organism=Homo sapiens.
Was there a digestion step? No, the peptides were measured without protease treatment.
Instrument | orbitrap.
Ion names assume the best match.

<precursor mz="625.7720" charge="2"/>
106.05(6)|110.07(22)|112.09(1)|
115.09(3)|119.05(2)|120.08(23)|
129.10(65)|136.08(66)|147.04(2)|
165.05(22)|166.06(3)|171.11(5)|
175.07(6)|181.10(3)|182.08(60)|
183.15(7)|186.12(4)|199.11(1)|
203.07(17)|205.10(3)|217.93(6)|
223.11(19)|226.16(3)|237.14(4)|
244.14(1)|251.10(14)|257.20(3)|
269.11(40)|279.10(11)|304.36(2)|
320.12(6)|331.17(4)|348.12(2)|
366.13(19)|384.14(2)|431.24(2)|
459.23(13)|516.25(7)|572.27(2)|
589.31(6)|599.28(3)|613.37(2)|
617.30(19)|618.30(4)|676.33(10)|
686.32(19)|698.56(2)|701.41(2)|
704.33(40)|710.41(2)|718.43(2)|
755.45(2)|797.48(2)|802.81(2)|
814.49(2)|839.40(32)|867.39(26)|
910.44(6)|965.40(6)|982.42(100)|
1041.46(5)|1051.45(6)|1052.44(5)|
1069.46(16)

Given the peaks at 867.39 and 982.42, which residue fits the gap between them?
Measured gap 115.03 versus residue mass 115.03: a match to aspartate (D).

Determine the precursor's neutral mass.
1249.529 Da [(m/z − 1.00728) × 2].

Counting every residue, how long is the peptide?
It contains 11 residues.

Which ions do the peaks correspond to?
182.08 y1 +Y | 269.11 y2 +S | 384.14 y3 +D | 244.14 b2 +RS | 331.17 b3 +S | 459.23 b4 +Q | 516.25 b5 +G | 617.30 b6 +T | 704.33 b7 +S | 867.39 b8 +Y | 982.42 b9 +D | 1069.46 b10 +S | 251.10 y2-H2O | 366.13 y3-H2O | 686.32 b7-H2O | 965.40 b9-NH3 | 1051.45 b10-H2O | 1052.44 b10-NH3 | 431.24 a4 | 589.31 a6 | 839.40 a8 | 1041.46 a10 | 175.07 internal SS | 203.07 internal DS | 279.10 internal YD | 112.09 immonium R-NH3 | 136.08 immonium Y

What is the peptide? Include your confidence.
RSSQGTSYDSY (very high)

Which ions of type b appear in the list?
b2, b3, b4, b5, b6, b7, b8, b9 and b10.

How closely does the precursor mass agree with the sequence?
By calculation the m/z is 625.7678, which means an error of +6.7 ppm.